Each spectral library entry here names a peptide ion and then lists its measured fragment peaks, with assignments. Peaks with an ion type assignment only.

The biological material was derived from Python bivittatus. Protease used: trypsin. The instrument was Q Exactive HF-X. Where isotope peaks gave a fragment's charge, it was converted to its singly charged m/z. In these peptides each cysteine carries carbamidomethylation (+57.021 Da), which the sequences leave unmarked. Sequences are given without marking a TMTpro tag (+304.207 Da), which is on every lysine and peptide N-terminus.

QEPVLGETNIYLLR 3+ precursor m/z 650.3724
136.076 ... 20 (Imm-Y)
158.092 ... 17 (y1-NH3)
159.077 ... 17 (internal GE-CO)
169.134 ... 101 (internal PV-CO)
171.113 ... 38 (internal LG)
175.119 ... 145 (y1)
187.071 ... 47 (internal GE)
197.129 ... 29 (internal PV)
200.140 ... 14 (internal NI-CO)
216.098 ... 39 (internal TN)
227.103 ... 14 (internal EP)
228.134 ... 14 (internal NI)
249.160 ... 14 (internal IY-CO)
270.109 ... 17 (internal GET-H2O)
271.177 ... 31 (y2-NH3)
277.155 ... 28 (internal IY)
288.119 ... 18 (internal GET)
288.203 ... 55 (y2)
300.155 ... 25 (internal LGE)
305.215 ... 45 (whole tag)
384.261 ... 16 (y3-NH3)
391.198 ... 14 (internal NIY)
401.287 ... 77 (y3)
405.278 ... 20 (a1)
433.273 ... 235 (b1)
534.321 ... 68 (a2)
547.324 ... 23 (y4-NH3)
562.316 ... 999 (b2)
564.351 ... 226 (y4)
659.368 ... 193 (b3)
677.435 ... 98 (y5)
730.442 ... 191 (a4)
740.428 ... 24 (b4-H2O)
758.437 ... 554 (b4)
791.478 ... 146 (y6)
871.522 ... 81 (b5)
892.525 ... 92 (y7)
928.543 ... 43 (b6)
1003.558 ... 19 (y8-H2O)
1021.569 ... 85 (y8)
1057.586 ... 17 (b7)
1060.576 ... 60 (y9-H2O)
1078.590 ... 525 (y9)
1173.661 ... 29 (y10-H2O)
1191.674 ... 261 (y10)
Conf.: 99%

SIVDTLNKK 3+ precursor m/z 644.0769
305.214 ... 595 (whole tag)
364.252 ... 85 (a1)
392.247 ... 324 (b1)
451.320 ... 999 (y1)
505.330 ... 302 (b2)
604.399 ... 226 (b3)
719.427 ... 530 (b4)
820.474 ... 137 (b5)
883.620 ... 85 (y2)
997.665 ... 192 (y3)
1047.597 ... 119 (b7)
1211.797 ... 309 (y5)
1326.821 ... 173 (y6)
1425.896 ... 112 (y7)
Conf.: 99%

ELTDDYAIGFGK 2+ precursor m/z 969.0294
120.081 ... 109 (Imm-F)
136.076 ... 112 (Imm-Y)
305.215 ... 382 (whole tag)
406.263 ... 77 (a1)
434.257 ... 538 (b1)
451.320 ... 557 (y1)
508.342 ... 496 (y2)
547.342 ... 232 (b2)
648.388 ... 92 (b3)
655.410 ... 248 (y3)
712.432 ... 999 (y4)
763.413 ... 302 (b4)
825.515 ... 407 (y5)
878.443 ... 697 (b5)
896.554 ... 103 (y6)
1013.507 ... 111 (a6)
1041.507 ... 435 (b6)
1059.619 ... 351 (y7)
1084.546 ... 56 (a7)
1112.543 ... 769 (b7)
1174.643 ... 190 (y8)
1225.627 ... 521 (b8)
1282.649 ... 227 (b9)
1289.666 ... 99 (y9)
Conf.: 99%

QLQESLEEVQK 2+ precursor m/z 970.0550
305.214 ... 105 (whole tag)
405.278 ... 38 (a1)
433.273 ... 249 (b1)
451.320 ... 223 (y1)
518.363 ... 20 (a2)
546.358 ... 123 (b2)
561.369 ... 14 (y2-H2O)
562.352 ... 38 (y2-NH3)
579.379 ... 150 (y2)
646.419 ... 13 (a3)
674.416 ... 122 (b3)
678.447 ... 101 (y3)
789.480 ... 14 (y4-H2O)
803.458 ... 147 (b4)
807.490 ... 97 (y4)
872.484 ... 17 (b5-H2O)
890.490 ... 95 (b5)
936.532 ... 92 (y5)
985.567 ... 23 (b6-H2O)
1003.575 ... 74 (b6)
1049.616 ... 38 (y6)
1132.619 ... 130 (b7)
1136.649 ... 102 (y7)
1233.673 ... 14 (a8)
1247.683 ... 16 (y8-H2O)
1261.660 ... 177 (b8)
1265.689 ... 59 (y8)
1360.729 ... 129 (b9)
1376.729 ... 29 (y9-NH3)
1393.750 ... 52 (y9)
1488.789 ... 85 (b10)
1506.832 ... 82 (y10)
1939.099 ... 999 (precursor)
Conf.: 99%